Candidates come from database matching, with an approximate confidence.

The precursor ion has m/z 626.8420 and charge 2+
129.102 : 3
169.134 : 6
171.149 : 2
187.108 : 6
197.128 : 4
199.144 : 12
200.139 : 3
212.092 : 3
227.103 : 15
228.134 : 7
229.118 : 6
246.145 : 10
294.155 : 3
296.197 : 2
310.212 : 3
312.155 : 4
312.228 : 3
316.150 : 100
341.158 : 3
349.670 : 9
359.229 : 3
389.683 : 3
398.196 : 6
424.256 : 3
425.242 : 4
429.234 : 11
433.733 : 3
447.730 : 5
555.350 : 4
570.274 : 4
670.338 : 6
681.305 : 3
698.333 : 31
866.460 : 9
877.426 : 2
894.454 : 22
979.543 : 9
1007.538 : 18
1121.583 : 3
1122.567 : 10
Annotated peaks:
ion	m/z
y2-H2O	228.13
y2-NH3	229.12
y2	246.15
PVL internal	310.21
b6-NH3++	341.16
b6++	349.67
y3	359.23
b7-NH3++	389.68
b7++	398.20
PVLN internal	424.26
b8++	447.73
y5	555.35
b5	570.27
a6	670.34
b6-NH3	681.31
b6	698.33
a8	866.46
b8-NH3	877.43
b8	894.45
a9	979.54
b9	1007.54
b10	1121.58
Proposed peptide: NRGQNQPVLNI
Est. probability: 99%
Theoretical neutral mass: 1251.6684 Da
Mass error: +0.8 ppm
Share of listed intensity explained: 46%
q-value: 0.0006
Protein match: Carbamoyl-phosphate synthase [ammonia], mitochondrial (CPS1, P31327)
Taxon: Homo sapiens
Measured neutral mass: 1251.669 Da
Residues the ladder does not order: N1-N5

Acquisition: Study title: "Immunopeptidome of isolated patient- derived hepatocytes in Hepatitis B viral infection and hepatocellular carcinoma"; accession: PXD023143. Material from Homo sapiens was analysed. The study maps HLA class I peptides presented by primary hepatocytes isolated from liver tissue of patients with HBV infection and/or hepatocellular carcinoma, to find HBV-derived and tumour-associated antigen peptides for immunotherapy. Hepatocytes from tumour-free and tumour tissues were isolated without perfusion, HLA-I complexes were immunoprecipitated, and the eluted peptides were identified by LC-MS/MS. Conditions of this sample: extract: HLA-I bound peptides (immunoprecipitation). These are peptides measured without any protease digest. Peptides were fragmented with HCD and the spectra were recorded on Orbitrap Fusion Lumos.